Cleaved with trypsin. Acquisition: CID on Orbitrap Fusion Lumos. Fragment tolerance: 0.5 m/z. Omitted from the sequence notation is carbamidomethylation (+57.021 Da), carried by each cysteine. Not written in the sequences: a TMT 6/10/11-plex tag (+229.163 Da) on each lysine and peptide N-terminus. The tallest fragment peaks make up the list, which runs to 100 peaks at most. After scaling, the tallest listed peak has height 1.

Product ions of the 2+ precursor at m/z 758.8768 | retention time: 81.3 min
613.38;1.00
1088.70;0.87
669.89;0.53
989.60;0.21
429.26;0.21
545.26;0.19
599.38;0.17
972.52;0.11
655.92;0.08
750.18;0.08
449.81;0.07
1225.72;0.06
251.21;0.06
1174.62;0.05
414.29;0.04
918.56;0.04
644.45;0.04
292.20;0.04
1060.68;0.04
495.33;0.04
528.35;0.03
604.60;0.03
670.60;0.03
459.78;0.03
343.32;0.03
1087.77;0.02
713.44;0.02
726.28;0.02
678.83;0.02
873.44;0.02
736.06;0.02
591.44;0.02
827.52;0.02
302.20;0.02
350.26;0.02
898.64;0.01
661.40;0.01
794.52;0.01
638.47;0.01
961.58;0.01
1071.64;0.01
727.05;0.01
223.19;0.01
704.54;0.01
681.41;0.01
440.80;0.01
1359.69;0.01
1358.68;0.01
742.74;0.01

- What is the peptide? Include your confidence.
  ISDVNCAVHLC
Posterior probability: 99%
Close rivals: none

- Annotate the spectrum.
  y2 (292.20), b1 (343.32), y3 (429.26), y4 (528.35), b3 (545.26), y5 (599.38), b9²⁺ (613.38), b4 (644.45), b10²⁺ (669.89), precursor-H2O²⁺ (750.18), b6 (918.56), y8 (972.52), b7 (989.60), a8 (1060.68), b8-NH3 (1071.64), b8 (1088.70), y10 (1174.62), b9 (1225.72)

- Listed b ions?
  b1, b3, b4, b6, b7, b8, b9 and b10.

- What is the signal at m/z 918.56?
  m/z 918.56 is labelled b6, which refers to the first 6 residues (ISDVNC), charge 1+.

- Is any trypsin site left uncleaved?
  The peptide contains none.